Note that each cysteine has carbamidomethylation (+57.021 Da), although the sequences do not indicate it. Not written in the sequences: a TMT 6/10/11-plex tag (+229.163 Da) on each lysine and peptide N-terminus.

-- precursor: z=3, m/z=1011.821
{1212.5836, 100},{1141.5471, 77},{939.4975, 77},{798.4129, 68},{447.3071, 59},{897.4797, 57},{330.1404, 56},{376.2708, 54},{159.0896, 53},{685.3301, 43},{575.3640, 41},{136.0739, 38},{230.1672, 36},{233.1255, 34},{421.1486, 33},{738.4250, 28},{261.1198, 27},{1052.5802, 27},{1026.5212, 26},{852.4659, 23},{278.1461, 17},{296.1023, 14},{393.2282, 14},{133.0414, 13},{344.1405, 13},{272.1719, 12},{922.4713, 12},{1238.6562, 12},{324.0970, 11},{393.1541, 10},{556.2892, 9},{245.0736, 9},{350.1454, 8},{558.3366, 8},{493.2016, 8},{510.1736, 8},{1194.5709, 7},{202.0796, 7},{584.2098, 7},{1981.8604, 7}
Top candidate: YYEIVEDAPYCYWISNYQAK 0.99
Chemical formula: C137[13C]8H203N27[15N]2O40S
Calculated monoisotopic mass: 3032.4672 Da
Share of listed intensity explained: 92%
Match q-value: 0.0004
Protein match: Coronin (NEMVEDRAFT_v1g12130, A7SAI2)
Organism: Nematostella vectensis
Neutral mass: 3032.441 Da
Stretches of unproven order: P9-Y12
Marked peaks: [(133.0414, "imm(C(cam))"), (136.0739, "imm(Y)"), (159.0896, "imm(W)"), (202.0796, "internal SN"), (230.1672, "intact tag"), (233.1255, "internal PY-CO"), (245.0736, "internal ED"), (261.1198, "internal PY"), (296.1023, "internal YC-CO"), (324.0970, "internal YC"), (344.1405, "internal VED"), (350.1454, "internal YW"), (376.2708, "y1"), (393.2282, "b1"), (421.1486, "internal PYC"), (447.3071, "y2"), (493.2016, "internal SNYQ"), (510.1736, "internal CYW"), (556.2892, "b2"), (558.3366, "y3-NH3"), (575.3640, "y3"), (584.2098, "internal PYCY"), (685.3301, "b3"), (738.4250, "y4"), (798.4129, "b4"), (852.4659, "y5"), (897.4797, "b5"), (922.4713, "y6-NH3"), (939.4975, "y6"), (1026.5212, "b6"), (1052.5802, "y7"), (1141.5471, "b7"), (1194.5709, "b8-H2O"), (1212.5836, "b8"), (1238.6562, "y8"), (1981.8604, "b13")]

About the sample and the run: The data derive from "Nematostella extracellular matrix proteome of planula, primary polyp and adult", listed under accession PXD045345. Sample origin: Nematostella vectensis. The proteins underwent trypsin digestion. The instrument in this experiment was Q Exactive.